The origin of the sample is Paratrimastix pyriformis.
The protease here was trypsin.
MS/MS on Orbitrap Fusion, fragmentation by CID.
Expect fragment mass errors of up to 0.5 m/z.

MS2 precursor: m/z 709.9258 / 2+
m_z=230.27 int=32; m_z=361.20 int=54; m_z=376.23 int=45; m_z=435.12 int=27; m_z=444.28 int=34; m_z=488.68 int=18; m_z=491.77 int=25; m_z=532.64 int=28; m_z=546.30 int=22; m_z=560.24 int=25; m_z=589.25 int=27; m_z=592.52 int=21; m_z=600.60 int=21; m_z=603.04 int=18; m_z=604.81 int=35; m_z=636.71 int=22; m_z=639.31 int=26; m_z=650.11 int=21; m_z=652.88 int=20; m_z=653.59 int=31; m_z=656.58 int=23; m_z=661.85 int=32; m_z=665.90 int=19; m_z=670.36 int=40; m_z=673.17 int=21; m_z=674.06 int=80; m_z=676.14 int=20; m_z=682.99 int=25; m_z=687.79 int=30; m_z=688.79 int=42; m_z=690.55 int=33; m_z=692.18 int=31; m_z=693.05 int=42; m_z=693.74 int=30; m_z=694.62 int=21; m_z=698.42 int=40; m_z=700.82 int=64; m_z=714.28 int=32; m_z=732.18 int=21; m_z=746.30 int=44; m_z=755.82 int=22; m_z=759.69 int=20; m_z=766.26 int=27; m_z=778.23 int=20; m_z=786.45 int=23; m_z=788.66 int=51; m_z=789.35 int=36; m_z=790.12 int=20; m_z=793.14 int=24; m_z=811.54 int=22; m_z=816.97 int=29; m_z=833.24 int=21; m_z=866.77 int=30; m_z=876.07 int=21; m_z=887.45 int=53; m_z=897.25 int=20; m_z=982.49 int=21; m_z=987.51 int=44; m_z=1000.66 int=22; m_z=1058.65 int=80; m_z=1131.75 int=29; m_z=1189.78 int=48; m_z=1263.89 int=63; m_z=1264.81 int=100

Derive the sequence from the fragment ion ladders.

Neutral mass 1417.837 Da (precursor m/z 709.9258, 2+).

y series, read from the C-terminus, starting from water plus a proton (19.018):
y ion 746.30: +727.28 = a gap, not read here
y ion 987.51: +241.21 = tentatively L/I + Q, order unknown
y ion 1058.65: +71.14 = A
Subtract the last y ion from the whole peptide (MH+): 360.19 = M with the terminal +229.16

The b ions, taken from the N-terminus, build up from a proton (1.007):
b1 361.20: +360.19 = M with the terminal +229.16
b3 560.24: +199.04 = tentatively A + Q, order unknown
b4 673.17: +112.93 = L/I
b5 786.45: +113.28 = L/I
b6 887.45: +101.00 = T
b7 1000.66: +113.21 = L/I
b8 1131.75: +131.09 = M
Spacing between the final b ion and MH+ minus water: 269.08 = tentatively L/I + R, order unknown

The complement of y 987.51 lies 127.90 from b 560.24: Q

Partial sequence: [TMT6plex]-MAQLLTLM[269.08 Da]. Leu and Ile weigh the same, so both are written L.

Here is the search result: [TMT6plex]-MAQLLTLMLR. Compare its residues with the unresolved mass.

- LR: calculated 269.185, observed 269.08
Total: 1417.835 Da calculated, 1417.837 Da from the precursor.

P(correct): 99%
Annotated peaks: {"1058.65": "y9", "700.82": "precursor-H2O 2+", "361.20": "b1", "887.45": "b6", "746.30": "y6", "987.51": "y8", "1131.75": "b8", "560.24": "b3", "786.45": "b5", "1000.66": "b7", "982.49": "b7-H2O", "673.17": "b4"}